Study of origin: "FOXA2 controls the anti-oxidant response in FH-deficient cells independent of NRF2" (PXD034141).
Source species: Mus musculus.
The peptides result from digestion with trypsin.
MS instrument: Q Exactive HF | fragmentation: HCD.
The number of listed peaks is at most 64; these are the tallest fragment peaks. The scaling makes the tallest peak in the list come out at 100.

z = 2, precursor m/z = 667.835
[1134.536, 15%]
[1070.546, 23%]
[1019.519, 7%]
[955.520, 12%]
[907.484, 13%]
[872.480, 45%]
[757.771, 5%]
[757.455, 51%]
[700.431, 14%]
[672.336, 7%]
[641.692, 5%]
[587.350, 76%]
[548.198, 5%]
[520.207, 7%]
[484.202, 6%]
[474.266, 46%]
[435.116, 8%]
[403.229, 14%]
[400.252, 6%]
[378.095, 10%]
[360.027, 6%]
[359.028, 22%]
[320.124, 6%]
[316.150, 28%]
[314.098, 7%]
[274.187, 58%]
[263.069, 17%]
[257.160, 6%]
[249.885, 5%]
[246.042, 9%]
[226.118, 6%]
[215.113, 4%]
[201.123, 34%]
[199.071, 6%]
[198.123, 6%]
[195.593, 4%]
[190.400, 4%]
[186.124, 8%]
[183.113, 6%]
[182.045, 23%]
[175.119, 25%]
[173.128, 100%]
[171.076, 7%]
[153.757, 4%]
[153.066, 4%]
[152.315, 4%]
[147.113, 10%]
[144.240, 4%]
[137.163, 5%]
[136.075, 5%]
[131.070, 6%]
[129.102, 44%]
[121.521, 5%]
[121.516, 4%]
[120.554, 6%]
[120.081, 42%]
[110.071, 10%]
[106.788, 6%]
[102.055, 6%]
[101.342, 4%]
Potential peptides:
  SLDM(+15.99)DGIIAEVR, 0.99
Formula: C55H95N15O21S
Calculated monoisotopic mass: 1333.6548 Da
Protein match: Keratin, type II cytoskeletal 8 (Krt8, P11679)
Position in protein: 259-270
Taxon: Mus musculus
Observed mass: 1333.655 Da
Stretches of unproven order: S1-L2
Marked peaks: 102.06 -> E immonium | 173.13 -> a2 | 175.12 -> y1 | 183.11 -> b2-H2O | 201.12 -> b2 | 257.16 -> y2-NH3 | 263.07 -> int. DM(+15.99) | 274.19 -> y2 | 316.15 -> b3 | 378.10 -> int. DM(+15.99)D | 403.23 -> y3 | 435.12 -> int. DM(+15.99)DG | 474.27 -> y4 | 587.35 -> y5 | 700.43 -> y6 | 757.46 -> y7 | 872.48 -> y8 | 955.52 -> y9-CH4SO | 1019.52 -> y9 | 1070.55 -> y10-CH4SO | 1134.54 -> y10